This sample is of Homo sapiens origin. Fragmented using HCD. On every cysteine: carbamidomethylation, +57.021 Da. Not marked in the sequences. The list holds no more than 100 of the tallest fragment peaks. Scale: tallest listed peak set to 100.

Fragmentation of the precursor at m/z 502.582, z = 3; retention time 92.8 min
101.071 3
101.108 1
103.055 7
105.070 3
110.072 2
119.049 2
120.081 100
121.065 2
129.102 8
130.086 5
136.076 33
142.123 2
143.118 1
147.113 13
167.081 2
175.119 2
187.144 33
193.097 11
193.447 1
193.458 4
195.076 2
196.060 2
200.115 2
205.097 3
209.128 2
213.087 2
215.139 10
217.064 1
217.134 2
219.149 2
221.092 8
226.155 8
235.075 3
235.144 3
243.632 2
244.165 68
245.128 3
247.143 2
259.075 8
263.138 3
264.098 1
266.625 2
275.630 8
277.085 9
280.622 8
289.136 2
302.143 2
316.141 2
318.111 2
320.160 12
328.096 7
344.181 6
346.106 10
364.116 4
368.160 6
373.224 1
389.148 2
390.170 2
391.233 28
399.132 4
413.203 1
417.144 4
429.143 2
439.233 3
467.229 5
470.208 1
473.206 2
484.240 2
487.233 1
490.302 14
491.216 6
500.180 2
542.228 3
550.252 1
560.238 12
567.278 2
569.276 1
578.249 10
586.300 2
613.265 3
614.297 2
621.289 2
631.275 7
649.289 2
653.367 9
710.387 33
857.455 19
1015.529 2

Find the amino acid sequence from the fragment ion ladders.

The precursor m/z of 502.582 at charge 3+ translates to a neutral mass of 1504.724 Da.

The y ladder begins at 19.018 (water plus a proton) and is read from the C-terminus:
y1 147.113: +128.095 = K
y2 244.165: +97.052 = P
y3 391.233: +147.068 = F
y4 490.302: +99.069 = V
y5 653.367: +163.065 = Y
y6 710.387: +57.020 = G
y7 857.455: +147.068 = F
y9 1015.529: +158.074 = maybe A + S, or G + T; order not shown
Difference between MH+ and the last y ion: 490.20 = an open gap

The b-ion series, read from the N-terminus, with a start of 1.007 (one proton):
b2 215.139: +214.132 = maybe L/I + T; order not shown
b3 344.181: +129.042 = E
b4 491.216: +147.035 = M(+15.99)
b5 578.249: +87.033 = S
b6 649.289: +71.040 = A

Result: [214.132]EM(ox)SAFGYVFPK, incomplete where a mass is shown.

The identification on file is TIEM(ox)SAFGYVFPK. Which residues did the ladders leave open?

The gap of 214.132 is TI, calculated 214.132.
Peptide mass: 1504.727 Da (calculated).

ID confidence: very strong, 99%
Identified fragments:
ion	m/z
immonium K	101.11
immonium F	120.08
y_1-H2O+	129.10
y_1-NH3+	130.09
immonium Y	136.08
y_1+	147.11
a_2+	187.14
internal GY-CO	193.10
internal FG	205.10
b_2+	215.14
internal M(ox)S-H2O	217.06
internal FP-CO	217.13
internal VF-CO	219.15
internal GY	221.09
y_2-H2O+	226.16
internal M(ox)S	235.08
internal YV-CO	235.14
y_2+	244.17
internal FP	245.13
internal VF	247.14
internal EM(ox)-H2O	259.08
internal YV	263.14
internal EM(ox)	277.09
internal GYV	320.16
b_3+	344.18
internal EM(ox)S-H2O	346.11
internal EM(ox)S	364.12
internal FGY	368.16
y_3-H2O+	373.22
internal IEM(ox)	390.17
y_3+	391.23
internal FGYV	467.23
b_4-H2O+	473.21
y_4+	490.30
b_4+	491.22
a_5+	550.25
b_5-H2O+	560.24
b_5+	578.25
a_6+	621.29
b_6-H2O+	631.28
b_6+	649.29
y_5+	653.37
y_6+	710.39
y_7+	857.46
y_9+	1015.53